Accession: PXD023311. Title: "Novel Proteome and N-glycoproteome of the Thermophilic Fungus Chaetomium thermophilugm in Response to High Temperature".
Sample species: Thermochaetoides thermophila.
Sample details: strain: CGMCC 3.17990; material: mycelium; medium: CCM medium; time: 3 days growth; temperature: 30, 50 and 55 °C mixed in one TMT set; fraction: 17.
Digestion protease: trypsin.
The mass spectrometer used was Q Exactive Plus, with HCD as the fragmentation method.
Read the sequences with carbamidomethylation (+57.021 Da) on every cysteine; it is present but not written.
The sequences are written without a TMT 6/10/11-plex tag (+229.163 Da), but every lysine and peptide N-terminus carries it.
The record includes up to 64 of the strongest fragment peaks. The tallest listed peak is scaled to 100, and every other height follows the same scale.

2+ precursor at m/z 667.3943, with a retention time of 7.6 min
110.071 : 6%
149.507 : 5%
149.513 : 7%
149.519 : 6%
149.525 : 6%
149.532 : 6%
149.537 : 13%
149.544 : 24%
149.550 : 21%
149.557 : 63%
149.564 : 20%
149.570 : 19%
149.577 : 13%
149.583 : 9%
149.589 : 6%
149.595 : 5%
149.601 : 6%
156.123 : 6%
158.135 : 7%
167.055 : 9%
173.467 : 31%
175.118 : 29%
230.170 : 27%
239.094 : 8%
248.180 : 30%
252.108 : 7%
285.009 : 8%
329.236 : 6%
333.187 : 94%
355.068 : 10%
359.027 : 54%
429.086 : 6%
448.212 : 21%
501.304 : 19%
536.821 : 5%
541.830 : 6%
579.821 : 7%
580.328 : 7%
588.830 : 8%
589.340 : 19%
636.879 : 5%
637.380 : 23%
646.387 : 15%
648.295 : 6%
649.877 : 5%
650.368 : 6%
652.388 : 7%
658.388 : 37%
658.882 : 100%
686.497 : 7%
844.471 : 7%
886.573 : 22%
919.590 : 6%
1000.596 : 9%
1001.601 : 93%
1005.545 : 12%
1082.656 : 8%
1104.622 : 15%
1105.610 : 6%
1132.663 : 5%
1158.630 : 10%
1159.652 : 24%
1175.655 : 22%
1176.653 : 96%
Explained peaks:
  175.118 y1+
  333.187 y3+
  448.212 y4+
  648.295 y6+
  1005.545 y7+
  329.236 b1+
  686.497 b2+
  886.573 b4+
  1001.601 b5+
  501.304 b5++
  536.821 b6++
  1159.652 b7+
  658.388 prec-H2O++
  658.882 prec-NH3++
  230.170 cleaved tag
Peptide call: VKAEDASR
How sure: 98%
Modified residues: only the fixed ones
Intensity explained: 42%
Bonds covered: 6 of 7
Species: Chaetomium thermophilum
Neutral mass: 1332.774 Da
Residues whose order the peaks leave open: A3-E4